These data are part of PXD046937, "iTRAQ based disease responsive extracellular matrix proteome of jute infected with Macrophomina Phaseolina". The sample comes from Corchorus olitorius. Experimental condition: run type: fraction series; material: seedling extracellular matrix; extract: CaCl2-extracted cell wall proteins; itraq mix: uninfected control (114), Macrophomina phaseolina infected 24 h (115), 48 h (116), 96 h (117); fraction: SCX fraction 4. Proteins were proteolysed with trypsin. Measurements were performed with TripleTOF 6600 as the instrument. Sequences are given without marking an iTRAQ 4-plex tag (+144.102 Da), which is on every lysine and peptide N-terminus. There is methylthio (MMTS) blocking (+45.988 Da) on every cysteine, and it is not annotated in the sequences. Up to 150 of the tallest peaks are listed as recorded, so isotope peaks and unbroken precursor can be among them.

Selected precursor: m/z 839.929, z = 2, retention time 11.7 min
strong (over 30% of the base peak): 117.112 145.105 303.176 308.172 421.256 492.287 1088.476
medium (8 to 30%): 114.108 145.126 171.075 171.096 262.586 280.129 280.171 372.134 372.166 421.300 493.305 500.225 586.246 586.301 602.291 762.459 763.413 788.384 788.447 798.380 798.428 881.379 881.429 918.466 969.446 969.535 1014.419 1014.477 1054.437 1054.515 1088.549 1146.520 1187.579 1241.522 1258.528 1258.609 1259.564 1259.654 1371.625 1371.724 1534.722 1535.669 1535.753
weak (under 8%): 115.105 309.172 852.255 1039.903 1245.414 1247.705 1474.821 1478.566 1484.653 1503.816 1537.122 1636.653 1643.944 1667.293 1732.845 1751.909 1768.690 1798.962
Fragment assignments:
303.176  y2
602.291  y5
788.384  y7
1088.476  y10
1187.579  y11
1258.609  y12
308.172  b1
421.256  b2
492.287  b3
114.108  reporter ion
115.105  reporter ion
117.112  reporter ion
Call: YIAVGNEVSPSDQR
Est. probability: 99%
Formula: C69[13C]3H115N20[15N]O25
Intensity explained: 42%
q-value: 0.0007
From protein: glucan endo-1,3-beta-D-glucosidase (COLO4_36470, A0A1R3G8P9)
Residues: 124-137
Taxon: Corchorus olitorius
Observed mass: 1677.843 Da